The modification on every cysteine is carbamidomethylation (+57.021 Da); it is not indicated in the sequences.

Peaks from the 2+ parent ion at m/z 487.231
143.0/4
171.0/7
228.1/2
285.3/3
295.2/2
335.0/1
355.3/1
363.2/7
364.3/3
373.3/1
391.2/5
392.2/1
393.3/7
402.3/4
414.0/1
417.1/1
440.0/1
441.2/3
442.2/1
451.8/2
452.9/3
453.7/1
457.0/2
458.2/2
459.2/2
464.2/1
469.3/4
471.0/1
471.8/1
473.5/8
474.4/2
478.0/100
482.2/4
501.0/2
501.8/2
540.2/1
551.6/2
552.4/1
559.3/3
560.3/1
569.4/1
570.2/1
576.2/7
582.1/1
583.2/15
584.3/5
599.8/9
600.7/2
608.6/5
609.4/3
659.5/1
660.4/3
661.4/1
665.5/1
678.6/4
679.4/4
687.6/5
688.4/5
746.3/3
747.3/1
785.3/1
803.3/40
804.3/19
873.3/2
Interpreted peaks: 482.2 y3 +FCR | 583.2 y4 +T | 746.3 y5 +Y | 803.3 y6 +G | 402.3 y6^2+ | 451.8 y7^2+ +V | 171.0 b2 +AV | 391.2 b4 +GY | 143.0 a2 | 363.2 a4 | 478.0 precursor-H2O^2+ | 392.2 b4 iso1 | 584.3 y4 iso1 | 747.3 y5 iso1 | 804.3 y6 iso1
Rank 1: AVGYTFCR, probability 99%
Modified residues: only the fixed ones
Elemental formula: C43H64N12O12S
Backbone bonds with an ion: 5 of 7
Taxon: Chlamydomonas reinhardtii
Neutral mass: 972.447 Da

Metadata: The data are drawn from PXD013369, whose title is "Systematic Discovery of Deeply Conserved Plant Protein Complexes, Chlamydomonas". Species of origin: Chlamydomonas reinhardtii. The sample: run type: fraction series; strain: UTEX 2337 (cell wall-less); material: whole cells; extract: nuclear extract (CelLytic PN kit); method: size exclusion fractionation (BioSep-SEC-s4000), Orbitrap Fusion; fraction: 14. Digestion protease: trypsin. Fragments were measured at unit resolution, so match them within 0.5 m/z.